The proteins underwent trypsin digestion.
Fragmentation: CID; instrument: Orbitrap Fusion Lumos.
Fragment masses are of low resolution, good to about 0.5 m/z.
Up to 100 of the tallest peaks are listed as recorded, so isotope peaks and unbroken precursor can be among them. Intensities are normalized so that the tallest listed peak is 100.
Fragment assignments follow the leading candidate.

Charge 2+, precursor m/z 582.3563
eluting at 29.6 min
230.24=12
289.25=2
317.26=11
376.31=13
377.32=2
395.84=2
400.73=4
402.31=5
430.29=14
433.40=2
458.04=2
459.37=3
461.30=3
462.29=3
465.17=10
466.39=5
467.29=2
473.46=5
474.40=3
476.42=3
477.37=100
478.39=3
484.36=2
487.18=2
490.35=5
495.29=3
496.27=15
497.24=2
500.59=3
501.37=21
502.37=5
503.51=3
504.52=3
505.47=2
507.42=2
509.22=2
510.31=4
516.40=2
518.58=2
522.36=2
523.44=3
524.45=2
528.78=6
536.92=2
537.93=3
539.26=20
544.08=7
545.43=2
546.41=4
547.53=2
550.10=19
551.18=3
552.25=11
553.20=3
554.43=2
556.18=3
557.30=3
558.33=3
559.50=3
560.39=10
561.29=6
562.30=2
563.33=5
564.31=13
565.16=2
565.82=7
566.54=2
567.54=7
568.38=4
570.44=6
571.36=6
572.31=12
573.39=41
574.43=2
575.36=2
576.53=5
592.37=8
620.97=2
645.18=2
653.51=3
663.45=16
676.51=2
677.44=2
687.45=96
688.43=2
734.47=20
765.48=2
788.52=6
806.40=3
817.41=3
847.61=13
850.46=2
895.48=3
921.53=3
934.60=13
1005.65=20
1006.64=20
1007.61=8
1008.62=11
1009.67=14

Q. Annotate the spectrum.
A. 376.31 y_1, 477.37 y_2, 592.37 y_3, 663.45 y_4, 734.47 y_5, 847.61 y_6, 317.26 b_1, 430.29 b_2, 501.37 b_3, 572.31 b_4, 687.45 b_5, 788.52 b_6, 459.37 y_2-18, 289.25 a_1, 402.31 a_2, 473.46 a_3, 573.39 precursor-18^2, 377.32 y_1 isotope, 478.39 y_2 isotope, 502.37 b_3 isotope, 688.43 b_5 isotope

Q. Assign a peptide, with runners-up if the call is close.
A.
1. (tmt)-SLAADTK(tmt) (99%)

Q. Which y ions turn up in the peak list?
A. y1, y2, y3, y4, y5 and y6.

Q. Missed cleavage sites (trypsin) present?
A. None present.

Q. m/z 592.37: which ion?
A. For m/z 592.37, the assignment is y_3: the last 3 residues (DTK), charge 1+.